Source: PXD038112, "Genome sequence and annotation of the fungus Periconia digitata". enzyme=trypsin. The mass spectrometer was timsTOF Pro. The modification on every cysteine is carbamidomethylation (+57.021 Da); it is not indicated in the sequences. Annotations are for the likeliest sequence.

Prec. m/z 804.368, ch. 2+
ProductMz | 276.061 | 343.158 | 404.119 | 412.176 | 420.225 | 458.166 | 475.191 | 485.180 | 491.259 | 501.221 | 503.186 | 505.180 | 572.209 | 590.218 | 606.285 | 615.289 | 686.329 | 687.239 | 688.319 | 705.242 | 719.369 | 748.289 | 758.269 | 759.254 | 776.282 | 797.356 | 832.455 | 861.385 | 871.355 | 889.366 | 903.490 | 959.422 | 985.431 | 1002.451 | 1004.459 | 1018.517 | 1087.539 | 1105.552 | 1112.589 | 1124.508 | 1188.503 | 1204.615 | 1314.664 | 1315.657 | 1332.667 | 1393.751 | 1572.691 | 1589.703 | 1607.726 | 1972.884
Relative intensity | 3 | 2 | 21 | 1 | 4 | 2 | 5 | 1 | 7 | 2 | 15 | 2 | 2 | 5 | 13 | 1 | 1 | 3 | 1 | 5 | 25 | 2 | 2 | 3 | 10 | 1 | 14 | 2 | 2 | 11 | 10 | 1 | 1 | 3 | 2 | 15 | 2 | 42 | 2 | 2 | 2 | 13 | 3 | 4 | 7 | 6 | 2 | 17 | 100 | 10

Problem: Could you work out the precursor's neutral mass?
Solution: It comes to 1606.721 Da, via (m/z − 1.00728) × 2.

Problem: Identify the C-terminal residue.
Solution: K, that is, lysine.

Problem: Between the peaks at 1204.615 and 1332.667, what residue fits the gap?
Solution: Gap: 128.052 | Match: glutamine (Q) | Residue mass: 128.059

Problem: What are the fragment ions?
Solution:
y3 +CLK 420.225
y4 +A 491.259
y5 +D 606.285
y6 +L 719.369
y7 +I 832.455
y8 +A 903.490
y9 +D 1018.517
y10 +S 1105.552
y11 +V 1204.615
y12 +Q 1332.667
b2 +CD 276.061
b3 +Q 404.119
b4 +V 503.186
b5 +S 590.218
b6 +D 705.242
b7 +A 776.282
b8 +I 889.366
b9 +L 1002.451
b11 +DA 1188.503
y10-18 1087.539
y12-18 1314.664
y12-17 1315.657
b4-18 485.180
b5-18 572.209
b6-18 687.239
b7-18 758.269
b7-17 759.254
b8-18 871.355
b9-17 985.431
a4 475.191
a7 748.289
prec 1607.726
int. DQV 343.158

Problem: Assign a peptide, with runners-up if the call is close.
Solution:
1. CDQVSDAILDACLK | 0.99

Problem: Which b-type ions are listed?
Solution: b2, b3, b4, b5, b6, b7, b8, b9 and b11.